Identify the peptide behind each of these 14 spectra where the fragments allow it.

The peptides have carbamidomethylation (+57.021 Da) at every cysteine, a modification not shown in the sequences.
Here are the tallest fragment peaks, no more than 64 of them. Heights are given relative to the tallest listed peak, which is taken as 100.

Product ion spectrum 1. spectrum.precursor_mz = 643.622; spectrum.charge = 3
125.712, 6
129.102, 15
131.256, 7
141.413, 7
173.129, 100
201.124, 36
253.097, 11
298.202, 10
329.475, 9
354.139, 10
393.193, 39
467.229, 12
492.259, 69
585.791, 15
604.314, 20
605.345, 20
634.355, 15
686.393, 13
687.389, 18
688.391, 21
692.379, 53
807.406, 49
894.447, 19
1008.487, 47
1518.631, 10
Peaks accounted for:
| m/z | ion |
|---|---|
| 393.193 | y3 |
| 492.259 | y4 |
| 605.345 | y5 |
| 692.379 | y6 |
| 807.406 | y7 |
| 894.447 | y8 |
| 1008.487 | y9 |
| 201.124 | b2 |
| 173.129 | a2 |
Peptide call: SLSSDESSQNSDSIVMSR (90%)
Observed mass: 1927.844 Da

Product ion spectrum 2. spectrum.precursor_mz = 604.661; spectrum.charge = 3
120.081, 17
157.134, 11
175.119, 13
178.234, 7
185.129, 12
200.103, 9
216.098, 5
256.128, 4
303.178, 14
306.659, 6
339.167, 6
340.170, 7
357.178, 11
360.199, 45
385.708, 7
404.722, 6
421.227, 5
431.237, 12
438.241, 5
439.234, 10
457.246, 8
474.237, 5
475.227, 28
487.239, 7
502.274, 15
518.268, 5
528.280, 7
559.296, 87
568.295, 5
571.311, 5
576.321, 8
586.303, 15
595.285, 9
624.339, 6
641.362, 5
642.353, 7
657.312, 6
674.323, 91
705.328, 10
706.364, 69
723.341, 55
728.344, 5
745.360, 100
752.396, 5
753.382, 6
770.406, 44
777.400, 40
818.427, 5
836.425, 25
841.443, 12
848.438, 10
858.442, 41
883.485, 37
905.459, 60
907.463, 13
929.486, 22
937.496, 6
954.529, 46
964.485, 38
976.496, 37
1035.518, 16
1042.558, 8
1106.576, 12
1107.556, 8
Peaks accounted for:
| m/z | ion |
|---|---|
| 175.119 | y1 |
| 303.178 | y2 |
| 360.199 | y3 |
| 475.227 | y4 |
| 674.323 | y6 |
| 745.360 | y7 |
| 858.442 | y8 |
| 929.486 | y9 |
| 1042.558 | y10 |
| 586.303 | y11++ |
| 185.129 | b2 |
| 528.280 | b5 |
| 641.362 | b6 |
| 770.406 | b7 |
| 883.485 | b8 |
| 954.529 | b9 |
| 624.339 | b6-NH3 |
| 752.396 | b7-H2O |
| 753.382 | b7-NH3 |
| 937.496 | b9-NH3 |
| 157.134 | a2 |
| 200.103 | int(AQ) |
| 216.098 | int(QS) |
Peptide call: LAQSQLELALAAQDGQR (99%)
Observed mass: 1810.961 Da

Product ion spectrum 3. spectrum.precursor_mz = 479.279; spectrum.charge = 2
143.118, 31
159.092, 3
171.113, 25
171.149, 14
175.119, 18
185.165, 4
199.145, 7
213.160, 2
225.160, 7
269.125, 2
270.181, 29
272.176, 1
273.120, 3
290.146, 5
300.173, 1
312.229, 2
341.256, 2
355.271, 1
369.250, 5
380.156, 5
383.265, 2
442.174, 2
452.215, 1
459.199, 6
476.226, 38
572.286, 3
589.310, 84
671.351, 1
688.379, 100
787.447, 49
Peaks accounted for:
| m/z | ion |
|---|---|
| 175.119 | y1 |
| 290.146 | y2 |
| 476.226 | y3 |
| 589.310 | y4 |
| 688.379 | y5 |
| 787.447 | y6 |
| 171.113 | b2 |
| 270.181 | b3 |
| 369.250 | b4 |
| 273.120 | y2-NH3 |
| 459.199 | y3-NH3 |
| 572.286 | y4-NH3 |
| 671.351 | y5-NH3 |
| 143.118 | a2 |
| 341.256 | a4 |
| 171.149 | int(VV-CO) |
| 185.165 | int(LV-CO) |
| 199.145 | int(VV) |
| 213.160 | int(LV) |
| 272.176 | int(LW-CO) |
| 300.173 | int(LW) |
| 312.229 | int(LVV) |
| 159.092 | imm. W |
Peptide call: GLVVLWDR (99%)
Observed mass: 956.543 Da

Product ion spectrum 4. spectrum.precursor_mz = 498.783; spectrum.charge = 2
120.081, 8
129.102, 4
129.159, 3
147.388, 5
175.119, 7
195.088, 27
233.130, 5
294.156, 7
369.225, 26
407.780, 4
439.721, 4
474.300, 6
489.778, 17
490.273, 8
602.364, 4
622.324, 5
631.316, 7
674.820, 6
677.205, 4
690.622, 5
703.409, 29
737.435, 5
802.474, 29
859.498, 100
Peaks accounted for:
| m/z | ion |
|---|---|
| 175.119 | y1 |
| 474.300 | y4 |
| 602.364 | y5 |
| 703.409 | y6 |
| 802.474 | y7 |
| 859.498 | y8 |
| 195.088 | b2 |
| 294.156 | b3 |
| 622.324 | b6 |
| 489.778 | precursor-H2O++ |
| 490.273 | precursor-NH3++ |
Peptide call: HGVTQVLSR (99%)
Observed mass: 995.551 Da

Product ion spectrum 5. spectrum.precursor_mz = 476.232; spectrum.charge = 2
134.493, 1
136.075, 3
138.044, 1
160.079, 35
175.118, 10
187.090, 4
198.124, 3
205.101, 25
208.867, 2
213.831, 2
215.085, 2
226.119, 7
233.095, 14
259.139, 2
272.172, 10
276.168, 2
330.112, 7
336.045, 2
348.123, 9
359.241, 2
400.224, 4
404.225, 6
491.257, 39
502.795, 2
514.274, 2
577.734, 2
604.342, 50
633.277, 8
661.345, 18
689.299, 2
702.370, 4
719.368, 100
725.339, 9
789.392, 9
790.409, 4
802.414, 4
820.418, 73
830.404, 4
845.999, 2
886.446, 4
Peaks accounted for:
| m/z | ion |
|---|---|
| 175.118 | y1 |
| 276.168 | y2 |
| 404.225 | y3 |
| 491.257 | y4 |
| 604.342 | y5 |
| 719.368 | y6 |
| 820.418 | y7 |
| 233.095 | b2 |
| 348.123 | b3 |
| 259.139 | y2-NH3 |
| 215.085 | b2-H2O |
| 330.112 | b3-H2O |
| 205.101 | a2 |
Peptide call: MTDLSQTR (99%)
Observed mass: 950.449 Da

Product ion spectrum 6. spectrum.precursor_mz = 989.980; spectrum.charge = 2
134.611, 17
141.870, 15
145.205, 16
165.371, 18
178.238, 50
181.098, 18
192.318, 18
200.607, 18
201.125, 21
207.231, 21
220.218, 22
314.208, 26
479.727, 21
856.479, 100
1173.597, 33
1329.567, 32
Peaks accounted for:
| m/z | ion |
|---|---|
| 856.479 | y8 |
| 1173.597 | y11 |
| 201.125 | b2 |
| 314.208 | b3 |
Peptide call: SLIM[Oxidation]DTETTDPVLSESPK (60%)
Observed mass: 1977.945 Da

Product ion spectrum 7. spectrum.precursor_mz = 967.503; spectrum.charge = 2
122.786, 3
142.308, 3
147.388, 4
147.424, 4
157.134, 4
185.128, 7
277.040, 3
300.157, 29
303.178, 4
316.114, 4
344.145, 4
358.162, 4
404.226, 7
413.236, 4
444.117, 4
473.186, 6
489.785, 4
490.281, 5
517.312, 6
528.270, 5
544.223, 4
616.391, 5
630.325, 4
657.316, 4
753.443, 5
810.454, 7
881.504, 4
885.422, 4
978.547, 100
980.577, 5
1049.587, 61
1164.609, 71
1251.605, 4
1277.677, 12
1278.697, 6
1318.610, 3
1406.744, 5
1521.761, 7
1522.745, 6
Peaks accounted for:
| m/z | ion |
|---|---|
| 303.178 | y3 |
| 404.226 | y4 |
| 517.312 | y5 |
| 753.443 | y7 |
| 810.454 | y8 |
| 881.504 | y9 |
| 978.547 | y10 |
| 489.785 | y10++ |
| 1049.587 | y11 |
| 1164.609 | y12 |
| 1277.677 | y13 |
| 1406.744 | y14 |
| 1521.761 | y15 |
| 185.128 | b2 |
| 300.157 | b3 |
| 413.236 | b4 |
| 528.270 | b5 |
| 657.316 | b6 |
| 885.422 | b8 |
| 1318.610 | b13 |
| 157.134 | a2 |
| 344.145 | int(DLD) |
| 358.162 | int(LDE) |
| 473.186 | int(DLDE) |
Peptide call: AIDLDELDAPAGHVLTGAR (99%)
Observed mass: 1932.991 Da

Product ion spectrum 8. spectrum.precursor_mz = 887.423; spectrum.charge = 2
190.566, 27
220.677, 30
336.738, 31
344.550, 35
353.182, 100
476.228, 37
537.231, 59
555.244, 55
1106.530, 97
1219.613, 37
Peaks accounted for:
| m/z | ion |
|---|---|
| 1106.530 | y10 |
| 1219.613 | y11 |
| 353.182 | b3 |
| 555.244 | b5 |
| 537.231 | b5-H2O |
Peptide call: [Gln->pyro-Glu]-QLQDSLAETSELAEEK (90%)
Observed mass: 1772.831 Da

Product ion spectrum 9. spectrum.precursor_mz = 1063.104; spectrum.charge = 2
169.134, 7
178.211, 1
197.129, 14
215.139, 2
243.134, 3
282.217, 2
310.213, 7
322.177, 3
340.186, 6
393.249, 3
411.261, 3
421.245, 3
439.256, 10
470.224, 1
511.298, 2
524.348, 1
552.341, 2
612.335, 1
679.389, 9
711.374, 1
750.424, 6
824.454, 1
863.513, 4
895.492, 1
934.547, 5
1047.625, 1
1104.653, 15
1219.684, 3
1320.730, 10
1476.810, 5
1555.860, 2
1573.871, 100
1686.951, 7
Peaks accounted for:
| m/z | ion |
|---|---|
| 511.298 | y5 |
| 679.389 | y7 |
| 750.424 | y8 |
| 863.513 | y9 |
| 934.547 | y10 |
| 1047.625 | y11 |
| 1104.653 | y12 |
| 1219.684 | y13 |
| 1320.730 | y14 |
| 1476.810 | y16 |
| 1573.871 | y17 |
| 1686.951 | y18 |
| 243.134 | b2 |
| 340.186 | b3 |
| 439.256 | b4 |
| 552.341 | b5 |
| 1555.860 | y17-H2O |
| 322.177 | b3-H2O |
| 421.245 | b4-H2O |
| 215.139 | a2 |
| 411.261 | a4 |
| 524.348 | a5 |
| 169.134 | int(PV-CO) |
| 197.129 | int(PV) |
| 310.213 | int(LPV) |
| 470.224 | int(PGVTD) |
Peptide call: ELPVIPGVTDGLALAPAPAPAR (99%)
Observed mass: 2124.193 Da

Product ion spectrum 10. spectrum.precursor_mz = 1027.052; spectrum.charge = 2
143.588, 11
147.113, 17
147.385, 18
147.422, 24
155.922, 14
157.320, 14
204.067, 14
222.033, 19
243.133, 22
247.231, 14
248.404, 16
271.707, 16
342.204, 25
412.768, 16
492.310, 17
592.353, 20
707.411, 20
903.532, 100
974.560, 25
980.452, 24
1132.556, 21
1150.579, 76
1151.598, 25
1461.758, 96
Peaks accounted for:
| m/z | ion |
|---|---|
| 147.113 | y1 |
| 707.411 | y6 |
| 903.532 | y8 |
| 974.560 | y9 |
| 1461.758 | y14 |
| 243.133 | b2 |
| 342.204 | b3 |
| 592.353 | b5 |
| 1150.579 | b11 |
| 1132.556 | b11-H2O |
Peptide call: ELVIHSDDAVAPVGYLNLK (90%)
Observed mass: 2052.089 Da

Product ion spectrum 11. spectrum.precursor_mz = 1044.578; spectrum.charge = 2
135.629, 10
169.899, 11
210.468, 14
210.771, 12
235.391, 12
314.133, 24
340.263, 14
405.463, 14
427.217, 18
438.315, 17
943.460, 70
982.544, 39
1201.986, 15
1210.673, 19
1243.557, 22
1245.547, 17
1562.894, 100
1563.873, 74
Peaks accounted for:
| m/z | ion |
|---|---|
| 982.544 | y8 |
| 1210.673 | y10 |
| 1562.894 | y14 |
| 314.133 | b3 |
| 427.217 | b4 |
Peptide call: SPEIVPGVVLDWPVPTVQR (90%)
Observed mass: 2087.141 Da

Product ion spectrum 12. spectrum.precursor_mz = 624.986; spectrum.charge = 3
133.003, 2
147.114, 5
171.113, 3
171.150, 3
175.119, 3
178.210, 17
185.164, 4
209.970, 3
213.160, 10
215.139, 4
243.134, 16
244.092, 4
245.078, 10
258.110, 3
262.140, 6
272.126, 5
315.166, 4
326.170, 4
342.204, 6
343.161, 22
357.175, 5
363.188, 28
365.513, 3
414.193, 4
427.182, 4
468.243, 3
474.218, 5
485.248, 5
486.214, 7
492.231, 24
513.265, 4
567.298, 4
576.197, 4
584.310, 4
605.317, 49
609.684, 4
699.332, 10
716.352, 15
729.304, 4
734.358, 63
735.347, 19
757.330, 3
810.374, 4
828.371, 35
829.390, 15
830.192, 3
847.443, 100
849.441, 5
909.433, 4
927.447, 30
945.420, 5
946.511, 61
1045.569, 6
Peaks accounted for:
| m/z | ion |
|---|---|
| 147.114 | y1 |
| 262.140 | y2 |
| 363.188 | y3 |
| 492.231 | y4 |
| 605.317 | y5 |
| 734.358 | y6 |
| 847.443 | y7 |
| 946.511 | y8 |
| 1045.569 | y9 |
| 272.126 | b3 |
| 343.161 | b4 |
| 513.265 | b6 |
| 584.310 | b7 |
| 699.332 | b8 |
| 828.371 | b9 |
| 927.447 | b10 |
| 474.218 | y4-H2O |
| 810.374 | b9-H2O |
| 909.433 | b10-H2O |
| 315.166 | a4 |
| 171.113 | int(AV) |
| 185.164 | int(VL-CO) |
| 213.160 | int(VL) |
| 215.139 | int(LE-CO) |
| 243.134 | int(LE) |
| 244.092 | int(GDA) |
| 245.078 | int(DE) |
| 258.110 | int(AAD) |
| 342.204 | int(VLE) |
| 357.175 | int(DAVA) |
Peptide call: VGDAVAADEVVLEIETDK (99%)
Observed mass: 1871.936 Da

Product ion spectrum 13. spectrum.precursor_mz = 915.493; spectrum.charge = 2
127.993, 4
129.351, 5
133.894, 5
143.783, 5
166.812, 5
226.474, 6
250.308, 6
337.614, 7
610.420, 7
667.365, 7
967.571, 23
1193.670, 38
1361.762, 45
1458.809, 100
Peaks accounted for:
| m/z | ion |
|---|---|
| 967.571 | y11 |
| 1193.670 | y13 |
| 1361.762 | y15 |
| 1458.809 | y16 |
Peptide call: LEEPPAPEPLIAAAAGAGR (60%)
Observed mass: 1828.971 Da

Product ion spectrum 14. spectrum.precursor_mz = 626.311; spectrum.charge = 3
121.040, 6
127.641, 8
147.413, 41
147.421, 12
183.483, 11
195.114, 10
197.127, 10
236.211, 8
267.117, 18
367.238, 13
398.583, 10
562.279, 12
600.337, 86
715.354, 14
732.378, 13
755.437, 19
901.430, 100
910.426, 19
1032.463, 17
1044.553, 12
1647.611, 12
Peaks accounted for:
| m/z | ion |
|---|---|
| 600.337 | y5 |
| 715.354 | y6 |
| 901.430 | y8 |
| 1032.463 | y9 |
| 562.279 | b5 |
| 732.378 | b7 |
| 267.117 | a2 |
| 197.127 | int(PV) |
| 367.238 | int(PVAV) |
Peptide call: MYPVAVAIMGEDPNLEK (90%)
Observed mass: 1875.911 Da

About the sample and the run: Organisms in this study: Spodoptera frugiperda and Trichoplusia ni. Protease: trypsin. These are deconvoluted peaks, so an ion of higher charge, the precursor included, can appear at its 1+ m/z.